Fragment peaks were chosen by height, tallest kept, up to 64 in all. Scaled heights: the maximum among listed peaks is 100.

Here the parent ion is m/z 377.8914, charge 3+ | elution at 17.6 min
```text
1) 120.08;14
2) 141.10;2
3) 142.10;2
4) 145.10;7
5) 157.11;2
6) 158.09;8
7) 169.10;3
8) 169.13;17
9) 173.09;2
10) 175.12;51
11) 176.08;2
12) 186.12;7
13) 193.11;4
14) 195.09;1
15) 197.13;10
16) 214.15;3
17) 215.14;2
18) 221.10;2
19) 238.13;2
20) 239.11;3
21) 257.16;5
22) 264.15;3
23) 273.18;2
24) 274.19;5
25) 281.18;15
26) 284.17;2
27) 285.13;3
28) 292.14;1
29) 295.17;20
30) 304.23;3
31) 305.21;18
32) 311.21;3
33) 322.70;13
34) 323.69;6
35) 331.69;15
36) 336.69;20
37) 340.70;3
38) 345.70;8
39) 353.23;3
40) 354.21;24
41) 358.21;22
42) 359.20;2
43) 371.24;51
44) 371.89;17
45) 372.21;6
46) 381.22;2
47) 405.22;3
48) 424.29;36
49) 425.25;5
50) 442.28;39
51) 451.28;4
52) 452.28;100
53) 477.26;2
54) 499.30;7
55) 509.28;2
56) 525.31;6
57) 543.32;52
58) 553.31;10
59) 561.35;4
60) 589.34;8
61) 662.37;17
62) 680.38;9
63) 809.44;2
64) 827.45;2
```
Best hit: [TMTpro]-FHTAPVR
P(correct): 99%
Chemical formula: C46[13C]7H83N13[15N]2O12
Theoretical neutral mass: 1130.6521 Da
Precursor mass error: +0.2 ppm
Taxon: Mus musculus
Cleavage: one end was not made by the enzyme
Peak identities: {"y1": 175.12, "y2": 274.19, "y3": 371.24, "y3++": 186.12, "y4": 442.28, "y5": 543.32, "y6": 680.38, "y6++": 340.70, "b1": 452.28, "b2": 589.34, "b2++": 295.17, "b3++": 345.70, "b4++": 381.22, "y1-H2O": 157.11, "y1-NH3": 158.09, "y2-NH3": 257.16, "y3-H2O": 353.23, "y3-NH3": 354.21, "y4-NH3": 425.25, "y5-H2O": 525.31, "y6-H2O": 662.37, "y6-H2O++": 331.69, "b3-H2O++": 336.69, "a1": 424.29, "a2": 561.35, "p-H2O+++": 371.89, "AP-CO internal": 141.10, "TA-CO internal": 145.10, "AP internal": 169.10, "PV-CO internal": 169.13, "TA internal": 173.09, "PV internal": 197.13, "HT-H2O internal": 221.10, "HT internal": 239.11, "F immonium": 120.08, "whole tag": 305.21}

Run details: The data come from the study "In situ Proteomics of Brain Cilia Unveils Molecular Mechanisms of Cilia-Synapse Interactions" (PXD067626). Organism: Mus musculus. Peptides were generated by digestion with trypsin. Fragmentation = HCD.